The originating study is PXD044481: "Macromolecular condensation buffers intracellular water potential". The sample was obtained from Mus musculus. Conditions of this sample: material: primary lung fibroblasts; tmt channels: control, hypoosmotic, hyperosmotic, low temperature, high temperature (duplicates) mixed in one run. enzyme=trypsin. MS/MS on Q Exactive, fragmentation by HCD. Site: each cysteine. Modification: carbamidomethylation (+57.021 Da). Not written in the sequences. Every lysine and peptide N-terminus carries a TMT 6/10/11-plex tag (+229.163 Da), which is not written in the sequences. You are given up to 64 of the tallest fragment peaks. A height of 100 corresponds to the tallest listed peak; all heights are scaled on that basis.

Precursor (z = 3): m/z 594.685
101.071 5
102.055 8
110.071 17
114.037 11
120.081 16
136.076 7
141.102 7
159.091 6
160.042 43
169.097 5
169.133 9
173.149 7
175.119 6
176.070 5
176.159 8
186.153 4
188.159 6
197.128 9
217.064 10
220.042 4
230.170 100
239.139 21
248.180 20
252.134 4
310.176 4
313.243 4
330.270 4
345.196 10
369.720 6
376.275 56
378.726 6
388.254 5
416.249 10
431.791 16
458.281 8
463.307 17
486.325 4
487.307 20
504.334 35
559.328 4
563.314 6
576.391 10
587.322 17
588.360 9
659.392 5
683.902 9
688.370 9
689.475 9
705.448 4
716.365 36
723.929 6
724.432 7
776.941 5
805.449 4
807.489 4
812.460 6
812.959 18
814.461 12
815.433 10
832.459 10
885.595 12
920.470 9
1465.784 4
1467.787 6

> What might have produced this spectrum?
WFLEDEKK
ID confidence: secure

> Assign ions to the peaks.
mz,ion
376.275,y1
431.791,y3++
683.902,y7++
416.249,b1
563.314,b2
805.449,b4
920.470,b5
388.254,a1
102.055,immonium E
120.081,immonium F
159.091,immonium W
230.170,cleaved tag

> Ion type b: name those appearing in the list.
b1, b2, b4 and b5.